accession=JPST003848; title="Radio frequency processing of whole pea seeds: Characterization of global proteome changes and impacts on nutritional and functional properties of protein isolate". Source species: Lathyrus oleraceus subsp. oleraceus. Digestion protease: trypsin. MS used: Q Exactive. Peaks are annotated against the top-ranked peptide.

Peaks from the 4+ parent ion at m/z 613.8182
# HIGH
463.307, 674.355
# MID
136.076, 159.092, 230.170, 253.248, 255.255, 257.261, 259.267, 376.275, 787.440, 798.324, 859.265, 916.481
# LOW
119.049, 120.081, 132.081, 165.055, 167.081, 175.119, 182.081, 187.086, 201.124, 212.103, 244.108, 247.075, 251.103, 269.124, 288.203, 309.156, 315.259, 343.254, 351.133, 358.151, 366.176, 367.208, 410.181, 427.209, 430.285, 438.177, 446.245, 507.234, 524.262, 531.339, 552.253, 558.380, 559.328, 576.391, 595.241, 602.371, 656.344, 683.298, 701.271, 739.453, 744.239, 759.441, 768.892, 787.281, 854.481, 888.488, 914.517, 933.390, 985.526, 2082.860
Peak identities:
m/z 674.355: b4
m/z 463.307: y2
m/z 136.076: Y immonium
m/z 159.092: W immonium
m/z 230.170: whole tag
m/z 916.481: b6
m/z 376.275: y1
m/z 787.440: b5
m/z 576.391: y3
m/z 343.254: b1
m/z 315.259: a1
m/z 559.328: b3
m/z 739.453: y4
m/z 269.124: PNG internal
m/z 888.488: a6
m/z 759.441: a5
m/z 366.176: PPNG internal
m/z 430.285: b2
m/z 212.103: PN internal
m/z 854.481: y5
m/z 309.156: PPN internal
m/z 531.339: a3
m/z 683.298: PPNGWM internal
m/z 552.253: PPNGW internal
m/z 201.124: LS internal
m/z 656.344: b4-H2O
m/z 701.271: PNGWMD internal
m/z 244.108: GW internal
m/z 985.526: y6
m/z 358.151: NGW internal
m/z 247.075: MD internal
m/z 768.892: y11²⁺
m/z 558.380: y3-H2O
Putative peptide: (tmt)-ISEDIEPPNGWMDYLSK(tmt) (very high, 99%)
Elemental formula: C105[13C]8H172N22[15N]2O34S
Mass error: +1.6 ppm
Bonds covered: 12 of 16
Residues whose order the peaks leave open: P7-W11